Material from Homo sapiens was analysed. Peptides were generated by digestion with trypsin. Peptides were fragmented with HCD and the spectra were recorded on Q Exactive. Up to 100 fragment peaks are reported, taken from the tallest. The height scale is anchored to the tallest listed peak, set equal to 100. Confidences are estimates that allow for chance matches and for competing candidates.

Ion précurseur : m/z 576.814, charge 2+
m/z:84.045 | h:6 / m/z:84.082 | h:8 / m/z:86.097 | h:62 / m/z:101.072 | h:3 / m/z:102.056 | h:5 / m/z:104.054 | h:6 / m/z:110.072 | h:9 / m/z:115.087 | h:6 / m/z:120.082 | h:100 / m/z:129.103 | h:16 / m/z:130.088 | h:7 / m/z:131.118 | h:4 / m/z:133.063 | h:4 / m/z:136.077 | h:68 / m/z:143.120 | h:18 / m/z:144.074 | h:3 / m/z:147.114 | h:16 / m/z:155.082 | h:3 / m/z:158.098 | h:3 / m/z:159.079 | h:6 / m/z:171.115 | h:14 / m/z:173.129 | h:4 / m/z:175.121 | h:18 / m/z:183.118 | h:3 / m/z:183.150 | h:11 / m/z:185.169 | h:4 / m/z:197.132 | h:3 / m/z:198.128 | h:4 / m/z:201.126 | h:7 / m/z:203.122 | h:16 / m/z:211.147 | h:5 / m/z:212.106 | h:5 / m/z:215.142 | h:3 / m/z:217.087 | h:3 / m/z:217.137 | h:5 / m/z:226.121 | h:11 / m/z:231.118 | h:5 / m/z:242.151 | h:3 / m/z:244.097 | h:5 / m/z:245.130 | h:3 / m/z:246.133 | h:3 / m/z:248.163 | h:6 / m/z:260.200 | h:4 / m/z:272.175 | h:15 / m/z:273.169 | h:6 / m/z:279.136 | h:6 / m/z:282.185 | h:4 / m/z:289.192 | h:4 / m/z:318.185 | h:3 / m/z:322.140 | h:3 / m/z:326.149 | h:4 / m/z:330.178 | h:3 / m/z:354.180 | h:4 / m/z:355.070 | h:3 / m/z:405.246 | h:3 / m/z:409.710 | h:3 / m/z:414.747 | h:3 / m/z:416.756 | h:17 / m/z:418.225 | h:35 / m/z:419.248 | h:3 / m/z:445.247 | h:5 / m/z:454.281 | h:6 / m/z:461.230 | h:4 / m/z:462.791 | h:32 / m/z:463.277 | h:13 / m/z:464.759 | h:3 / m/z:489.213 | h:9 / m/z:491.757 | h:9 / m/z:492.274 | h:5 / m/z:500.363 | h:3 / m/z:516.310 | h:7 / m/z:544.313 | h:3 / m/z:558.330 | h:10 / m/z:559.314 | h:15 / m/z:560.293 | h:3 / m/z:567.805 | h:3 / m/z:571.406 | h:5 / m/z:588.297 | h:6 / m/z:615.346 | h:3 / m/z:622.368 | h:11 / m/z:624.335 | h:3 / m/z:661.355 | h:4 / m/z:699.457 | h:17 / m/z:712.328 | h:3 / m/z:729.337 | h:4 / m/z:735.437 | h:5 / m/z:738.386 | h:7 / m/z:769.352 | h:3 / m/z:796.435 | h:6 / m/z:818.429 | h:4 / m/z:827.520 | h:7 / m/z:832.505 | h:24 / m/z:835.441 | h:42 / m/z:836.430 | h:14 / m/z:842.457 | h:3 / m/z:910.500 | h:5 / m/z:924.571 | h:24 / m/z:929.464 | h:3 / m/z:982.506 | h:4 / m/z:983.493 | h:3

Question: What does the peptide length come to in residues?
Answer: It contains 10 residues.

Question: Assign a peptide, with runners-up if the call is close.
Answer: GLFPNNYVTK, near certain

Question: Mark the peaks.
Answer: 84.08 = Imm-K-NH3, 86.10 = Imm-L/I, 120.08 = Imm-F, 129.10 = y1-H2O, 130.09 = y1-NH3, 136.08 = Imm-Y, 143.12 = a2, 147.11 = y1, 171.12 = b2, 173.13 = internal VT-CO, 201.13 = internal VT, 212.11 = internal PN, 217.14 = internal FP-CO, 245.13 = internal FP, 248.16 = y2, 318.19 = b3, 326.15 = internal PNN, 409.71 = y7-NH3++, 418.23 = y7++, 489.21 = internal PNNY, 491.76 = y8++, 567.81 = parent-H2O++, 738.39 = y6, 835.44 = y7, 982.51 = y8

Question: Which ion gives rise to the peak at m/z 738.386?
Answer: The ion observed at m/z 738.386 is y6. It represents the last 6 residues (NNYVTK), charge 1+.

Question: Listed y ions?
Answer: y1, y2, y6, y7 and y8.

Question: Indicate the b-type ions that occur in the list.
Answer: b2 and b3.